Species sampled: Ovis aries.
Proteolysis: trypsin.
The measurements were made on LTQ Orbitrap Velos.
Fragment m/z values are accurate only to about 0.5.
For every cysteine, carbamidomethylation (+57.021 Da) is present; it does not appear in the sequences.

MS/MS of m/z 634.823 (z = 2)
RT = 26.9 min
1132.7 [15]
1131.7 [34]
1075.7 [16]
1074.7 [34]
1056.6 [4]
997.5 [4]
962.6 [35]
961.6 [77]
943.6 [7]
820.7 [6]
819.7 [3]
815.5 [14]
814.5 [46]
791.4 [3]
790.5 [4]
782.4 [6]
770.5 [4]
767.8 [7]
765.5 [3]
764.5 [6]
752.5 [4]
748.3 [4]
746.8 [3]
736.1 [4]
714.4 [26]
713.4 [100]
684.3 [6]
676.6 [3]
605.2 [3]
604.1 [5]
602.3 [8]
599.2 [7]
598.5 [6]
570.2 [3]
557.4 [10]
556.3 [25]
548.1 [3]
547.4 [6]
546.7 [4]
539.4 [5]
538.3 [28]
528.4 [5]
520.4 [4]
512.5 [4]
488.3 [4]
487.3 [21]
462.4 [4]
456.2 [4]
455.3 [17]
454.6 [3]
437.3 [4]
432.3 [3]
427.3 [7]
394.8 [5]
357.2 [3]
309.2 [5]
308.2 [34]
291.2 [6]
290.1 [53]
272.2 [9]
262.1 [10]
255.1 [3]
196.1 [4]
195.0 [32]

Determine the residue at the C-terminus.
Arginine [R].

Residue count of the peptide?
11 amino acid residues.

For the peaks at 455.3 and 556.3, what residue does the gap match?
Difference 101.0, in line with threonine (T) (residue mass 101.0).

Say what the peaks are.
- y2 +PR, 272.2
- y4 +TN, 487.3
- y6 +PE, 713.4
- y6^2+, 357.2
- y7 +T, 814.5
- y8 +F, 961.6
- y9 +I, 1074.7
- y10 +G, 1131.7
- b2 +HG, 195.0
- b3 +I, 308.2
- b4 +F, 455.3
- b5 +T, 556.3
- b7 +PE, 782.4
- b9 +TN, 997.5
- y2-NH3, 255.1
- y5-NH3, 599.2
- y8-H2O, 943.6
- y9-H2O, 1056.6
- b3-H2O, 290.1
- b4-H2O, 437.3
- b5-H2O, 538.3
- b7-H2O, 764.5
- a4, 427.3
- b4 13C, 456.2
- y4 13C, 488.3
- b5-H2O 13C, 539.4
- b5 13C, 557.4
- y6 13C, 714.4
- b7-H2O 13C, 765.5
- y7 13C, 815.5
- y8 13C, 962.6
- y9 13C, 1075.7
- y10 13C, 1132.7

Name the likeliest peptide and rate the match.
  HGIFTPETNPR	99%